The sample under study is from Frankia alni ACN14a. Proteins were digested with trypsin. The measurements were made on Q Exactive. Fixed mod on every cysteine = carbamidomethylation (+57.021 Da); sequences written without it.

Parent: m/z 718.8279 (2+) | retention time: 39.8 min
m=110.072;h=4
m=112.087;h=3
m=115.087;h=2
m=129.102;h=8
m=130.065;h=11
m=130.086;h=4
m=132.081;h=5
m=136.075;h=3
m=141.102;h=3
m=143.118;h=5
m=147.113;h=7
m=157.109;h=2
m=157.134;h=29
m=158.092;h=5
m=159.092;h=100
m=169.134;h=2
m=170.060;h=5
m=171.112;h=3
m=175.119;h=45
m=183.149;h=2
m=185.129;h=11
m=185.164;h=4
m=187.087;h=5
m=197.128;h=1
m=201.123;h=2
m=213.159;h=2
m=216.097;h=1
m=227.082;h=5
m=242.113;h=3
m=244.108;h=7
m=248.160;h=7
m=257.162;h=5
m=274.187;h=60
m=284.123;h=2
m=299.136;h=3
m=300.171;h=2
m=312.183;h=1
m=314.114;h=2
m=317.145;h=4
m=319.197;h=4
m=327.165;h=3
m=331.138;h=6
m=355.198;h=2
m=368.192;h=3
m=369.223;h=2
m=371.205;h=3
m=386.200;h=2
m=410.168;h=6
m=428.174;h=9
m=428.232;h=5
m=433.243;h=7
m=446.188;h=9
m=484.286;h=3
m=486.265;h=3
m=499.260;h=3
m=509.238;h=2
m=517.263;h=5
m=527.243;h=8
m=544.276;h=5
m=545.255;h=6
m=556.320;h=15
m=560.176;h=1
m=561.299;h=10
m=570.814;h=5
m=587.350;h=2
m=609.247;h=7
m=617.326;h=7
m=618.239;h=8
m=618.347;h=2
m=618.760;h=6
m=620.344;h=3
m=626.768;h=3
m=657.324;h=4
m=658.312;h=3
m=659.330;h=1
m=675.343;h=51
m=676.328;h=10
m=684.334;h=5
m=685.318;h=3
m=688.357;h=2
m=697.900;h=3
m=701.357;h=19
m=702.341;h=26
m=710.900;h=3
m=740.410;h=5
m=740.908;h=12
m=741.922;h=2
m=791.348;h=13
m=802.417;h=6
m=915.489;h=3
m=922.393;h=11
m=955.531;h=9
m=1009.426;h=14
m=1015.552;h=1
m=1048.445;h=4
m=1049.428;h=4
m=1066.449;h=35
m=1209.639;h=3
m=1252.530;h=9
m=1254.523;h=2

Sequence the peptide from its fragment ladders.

Precursor: m/z 718.8279; charge: 2+; neutral mass: 1435.641 Da.

With water plus a proton (19.018) as the starting point, the y ladder from the C-terminus reads:
y1 147.113: +128.095 = K
y2 248.160: +101.047 = T
y3 319.197: +71.037 = A
y4 433.243: +114.046 = N
y5 561.299: +128.056 = Q
y6 676.328: +115.029 = D
y7 791.348: +115.020 = D
y8 922.393: +131.045 = M
y9 1009.426: +87.033 = S
y10 1066.449: +57.023 = G
y11 1252.530: +186.081 = W
What remains between the final y ion and the whole peptide (MH+)? 184.12 = perhaps A + L/I (order unknown)

b series, read from the N-terminus, starting from a proton (1.007):
b2 185.129: +184.122 = perhaps A + L/I (order unknown)
b3 371.205: +186.076 = W
b4 428.232: +57.027 = G

These singly charged ions give only part of the sequence: <184.122>WGSMDDQNATK.

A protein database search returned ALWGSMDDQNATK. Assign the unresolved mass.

AL weighs 184.121, for the gap of 184.122.
The peptide's calculated mass is 1435.640 Da.

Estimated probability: 99%
Ions assigned: {"129.10": "y1-H2O+", "130.09": "y1-NH3+", "147.11": "y1+", "157.13": "a2+", "159.09": "imm W", "185.13": "b2+", "248.16": "y2+", "319.20": "y3+", "331.14": "int(WGS)", "371.21": "b3+", "428.23": "b4+", "433.24": "y4+", "544.28": "y5-NH3+", "561.30": "y5+", "626.77": "y11++", "658.31": "y6-H2O+", "676.33": "y6+", "791.35": "y7+", "922.39": "y8+", "1009.43": "y9+", "1048.45": "y10-H2O+", "1049.43": "y10-NH3+", "1066.45": "y10+", "1252.53": "y11+"}